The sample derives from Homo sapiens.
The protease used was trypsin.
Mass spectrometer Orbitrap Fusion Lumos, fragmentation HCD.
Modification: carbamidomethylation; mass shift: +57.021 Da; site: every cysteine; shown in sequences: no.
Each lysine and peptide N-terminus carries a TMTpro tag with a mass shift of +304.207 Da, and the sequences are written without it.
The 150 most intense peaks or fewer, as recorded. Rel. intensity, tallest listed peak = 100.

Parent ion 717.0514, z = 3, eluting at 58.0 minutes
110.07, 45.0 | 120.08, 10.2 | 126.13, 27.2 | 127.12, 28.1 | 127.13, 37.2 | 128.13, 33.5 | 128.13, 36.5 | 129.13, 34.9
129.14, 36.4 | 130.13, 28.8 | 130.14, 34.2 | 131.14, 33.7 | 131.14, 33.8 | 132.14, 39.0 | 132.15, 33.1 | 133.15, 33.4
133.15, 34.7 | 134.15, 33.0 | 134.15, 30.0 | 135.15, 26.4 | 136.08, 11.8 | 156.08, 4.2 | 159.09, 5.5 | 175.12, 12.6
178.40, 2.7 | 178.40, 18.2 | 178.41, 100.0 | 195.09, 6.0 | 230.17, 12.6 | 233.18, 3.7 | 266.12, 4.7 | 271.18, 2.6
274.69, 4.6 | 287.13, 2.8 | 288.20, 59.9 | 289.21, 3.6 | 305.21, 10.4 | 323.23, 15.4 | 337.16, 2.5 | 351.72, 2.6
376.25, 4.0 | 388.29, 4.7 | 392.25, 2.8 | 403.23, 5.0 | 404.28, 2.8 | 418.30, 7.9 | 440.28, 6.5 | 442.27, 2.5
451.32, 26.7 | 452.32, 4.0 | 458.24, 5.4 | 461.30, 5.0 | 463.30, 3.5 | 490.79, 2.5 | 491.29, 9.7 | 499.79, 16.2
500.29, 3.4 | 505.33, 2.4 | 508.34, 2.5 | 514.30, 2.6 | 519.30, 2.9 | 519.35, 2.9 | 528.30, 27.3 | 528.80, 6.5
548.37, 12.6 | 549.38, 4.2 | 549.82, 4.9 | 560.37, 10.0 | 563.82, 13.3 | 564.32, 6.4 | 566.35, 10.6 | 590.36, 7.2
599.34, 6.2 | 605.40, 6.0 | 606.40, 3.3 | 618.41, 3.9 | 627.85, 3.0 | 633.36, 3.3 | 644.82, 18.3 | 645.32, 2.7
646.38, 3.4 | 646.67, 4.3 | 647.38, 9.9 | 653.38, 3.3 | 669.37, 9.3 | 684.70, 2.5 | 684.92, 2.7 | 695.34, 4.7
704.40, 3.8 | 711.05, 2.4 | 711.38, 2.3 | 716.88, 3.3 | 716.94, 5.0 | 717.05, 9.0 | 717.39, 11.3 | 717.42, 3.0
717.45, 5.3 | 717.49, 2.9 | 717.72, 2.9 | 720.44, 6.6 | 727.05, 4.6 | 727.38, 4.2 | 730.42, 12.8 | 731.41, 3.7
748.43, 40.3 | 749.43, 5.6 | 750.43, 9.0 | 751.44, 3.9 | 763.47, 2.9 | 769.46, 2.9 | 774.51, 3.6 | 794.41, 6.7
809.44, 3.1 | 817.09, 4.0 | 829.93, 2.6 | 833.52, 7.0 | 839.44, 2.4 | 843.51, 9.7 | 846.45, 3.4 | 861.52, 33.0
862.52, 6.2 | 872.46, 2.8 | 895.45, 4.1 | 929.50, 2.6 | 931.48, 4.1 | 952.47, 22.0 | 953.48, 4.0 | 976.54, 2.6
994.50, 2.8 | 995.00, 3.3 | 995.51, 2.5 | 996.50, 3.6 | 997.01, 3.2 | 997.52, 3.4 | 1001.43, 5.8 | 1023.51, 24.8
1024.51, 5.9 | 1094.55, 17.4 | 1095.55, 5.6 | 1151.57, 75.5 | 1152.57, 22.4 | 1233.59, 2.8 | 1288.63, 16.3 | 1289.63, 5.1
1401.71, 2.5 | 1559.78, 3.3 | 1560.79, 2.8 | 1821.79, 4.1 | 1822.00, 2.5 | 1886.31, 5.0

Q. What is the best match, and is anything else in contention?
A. WVGTIHGAAGTVYEDLR, secure

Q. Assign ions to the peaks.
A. 110.07 is H immonium | 126.13 is reporter ion | 127.12 is reporter ion | 127.13 is reporter ion | 128.13 is reporter ion | 128.13 is reporter ion | 129.13 is reporter ion | 129.14 is reporter ion | 130.13 is reporter ion | 130.14 is reporter ion | 131.14 is reporter ion | 131.14 is reporter ion | 132.14 is reporter ion | 132.15 is reporter ion | 133.15 is reporter ion | 133.15 is reporter ion | 134.15 is reporter ion | 134.15 is reporter ion | 135.15 is reporter ion | 136.08 is Y immonium | 159.09 is W immonium | 175.12 is y(1) | 195.09 is internal HG | 266.12 is internal HGA | 271.18 is y(2)-NH3 | 288.20 is y(2) | 289.21 is y(2) iso1 | 305.21 is whole tag | 337.16 is internal HGAA | 403.23 is y(3) | 463.30 is a(1) | 490.79 is b(6)-H2O++ | 491.29 is b(1) | 499.79 is b(6)++ | 500.29 is b(6)++ iso1 | 519.30 is b(7)-H2O++ | 528.30 is b(7)++ | 528.80 is b(7)++ iso1 | 563.82 is b(8)++ | 564.32 is b(8)++ iso1 | 590.36 is b(2) | 599.34 is b(9)++ | 627.85 is b(10)++ | 644.82 is y(12)++ | 645.32 is y(12)++ iso1 | 647.38 is b(3) | 669.37 is b(11)-H2O++ | 695.34 is y(5) | 711.05 is parent-H2O+++ | 711.38 is parent-H2O+++ iso1 | 717.05 is parent+++ | 717.39 is parent+++ iso1 | 720.44 is a(4) | 730.42 is b(4)-H2O | 748.43 is b(4) | 749.43 is b(4) iso1 | 794.41 is y(6) | 809.44 is b(13)++ | 829.93 is y(16)++ | 833.52 is a(5) | 843.51 is b(5)-H2O | 861.52 is b(5) | 862.52 is b(5) iso1 | 895.45 is y(7) | 931.48 is b(15)++ | 952.47 is y(8) | 953.48 is y(8) iso1 | 1023.51 is y(9) | 1024.51 is y(9) iso1 | 1094.55 is y(10) | 1095.55 is y(10) iso1 | 1151.57 is y(11) | 1152.57 is y(11) iso1 | 1288.63 is y(12) | 1289.63 is y(12) iso1 | 1401.71 is y(13) | 1559.78 is y(15) | 1560.79 is y(15) iso1

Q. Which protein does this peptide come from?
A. Ubiquitin-conjugating enzyme E2 C (UBE2C, O00762), residues 62 to 78.

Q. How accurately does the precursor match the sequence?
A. The computed m/z is 717.0502; the error is therefore +1.6 ppm.